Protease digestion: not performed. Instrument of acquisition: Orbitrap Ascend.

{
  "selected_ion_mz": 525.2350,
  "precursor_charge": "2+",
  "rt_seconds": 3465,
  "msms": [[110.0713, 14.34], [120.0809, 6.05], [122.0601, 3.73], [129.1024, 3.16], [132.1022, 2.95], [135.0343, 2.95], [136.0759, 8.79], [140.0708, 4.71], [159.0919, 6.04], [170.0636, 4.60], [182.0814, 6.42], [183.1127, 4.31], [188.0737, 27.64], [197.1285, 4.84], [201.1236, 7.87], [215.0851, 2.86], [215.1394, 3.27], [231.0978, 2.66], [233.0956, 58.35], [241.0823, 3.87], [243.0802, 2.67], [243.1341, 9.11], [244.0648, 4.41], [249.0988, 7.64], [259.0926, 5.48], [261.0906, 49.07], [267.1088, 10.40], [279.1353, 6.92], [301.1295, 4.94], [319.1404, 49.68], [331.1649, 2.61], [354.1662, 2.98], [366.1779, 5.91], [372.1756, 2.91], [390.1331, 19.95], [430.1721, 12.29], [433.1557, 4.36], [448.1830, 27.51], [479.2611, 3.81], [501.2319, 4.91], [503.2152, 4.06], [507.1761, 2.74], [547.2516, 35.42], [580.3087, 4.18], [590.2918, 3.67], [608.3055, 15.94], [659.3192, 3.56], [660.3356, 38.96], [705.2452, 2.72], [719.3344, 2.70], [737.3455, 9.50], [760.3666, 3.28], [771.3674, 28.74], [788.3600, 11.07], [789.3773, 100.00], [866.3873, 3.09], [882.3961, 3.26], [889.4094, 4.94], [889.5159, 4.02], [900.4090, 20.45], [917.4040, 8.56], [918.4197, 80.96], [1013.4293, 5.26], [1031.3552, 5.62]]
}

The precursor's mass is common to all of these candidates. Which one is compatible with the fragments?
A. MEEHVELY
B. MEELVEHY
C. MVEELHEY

Answer: B

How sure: 99%
Assigned peaks:
110.0713 → immonium H
136.0759 → immonium Y
182.0814 → y1
215.1394 → int. EL-CO
231.0978 → int. EE-CO
233.0956 → a2
241.0823 → int. EE-H2O
243.0802 → b2-H2O
243.1341 → int. EL
249.0988 → int. EH-H2O
259.0926 → int. EE
261.0906 → b2
267.1088 → int. EH
301.1295 → y2-H2O
319.1404 → y2
354.1662 → int. EEL-H2O
366.1779 → int. VEH
372.1756 → int. EEL
390.1331 → b3
430.1721 → y3-H2O
448.1830 → y3
479.2611 → int. LVEH
503.2152 → b4
547.2516 → y4
660.3356 → y5
771.3674 → y6-H2O
789.3773 → y6
900.4090 → y7-H2O
918.4197 → y7